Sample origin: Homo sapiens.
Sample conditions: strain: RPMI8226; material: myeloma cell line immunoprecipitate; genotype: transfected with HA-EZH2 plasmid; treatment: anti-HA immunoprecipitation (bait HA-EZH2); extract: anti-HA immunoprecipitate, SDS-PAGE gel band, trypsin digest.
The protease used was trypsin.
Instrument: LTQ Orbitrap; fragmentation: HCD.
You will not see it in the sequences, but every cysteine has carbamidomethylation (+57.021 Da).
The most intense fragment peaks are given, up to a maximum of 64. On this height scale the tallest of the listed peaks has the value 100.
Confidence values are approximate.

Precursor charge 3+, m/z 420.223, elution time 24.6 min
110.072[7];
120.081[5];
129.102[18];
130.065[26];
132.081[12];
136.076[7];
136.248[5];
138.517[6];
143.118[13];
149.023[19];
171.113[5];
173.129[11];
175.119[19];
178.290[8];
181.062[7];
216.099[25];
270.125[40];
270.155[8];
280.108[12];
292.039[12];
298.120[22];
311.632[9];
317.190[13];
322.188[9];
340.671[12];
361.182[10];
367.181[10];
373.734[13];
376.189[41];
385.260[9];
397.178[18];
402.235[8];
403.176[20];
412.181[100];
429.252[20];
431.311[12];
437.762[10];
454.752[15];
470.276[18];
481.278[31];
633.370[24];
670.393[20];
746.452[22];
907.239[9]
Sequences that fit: {"[Gln->pyro-Glu]-QWSQLSDKKR": "near certain, 99%"}
Formula: C55H87N17O17
Monoisotopic mass: 1257.6466 Da
Share of listed intensity explained: 32%
Backbone bonds with an ion: 6 of 9
Protein: Nucleolar transcription factor 1 (UBTF, P17480)
Location: 233-242
Measured neutral mass: 1257.647 Da
Residues the ladder does not order: Q1-W2, S6-D7
Marked peaks:
| m/z | ion |
|---|---|
| 175.119 | y1 |
| 270.125 | a2 |
| 280.108 | b2-18 |
| 298.120 | b2 |
| 317.190 | y5^2+ |
| 373.734 | y6^2+ |
| 429.252 | y7-17^2+ |
| 431.311 | y3 |
| 437.762 | y7^2+ |
| 481.278 | y8^2+ |
| 633.370 | y5 |
| 746.452 | y6 |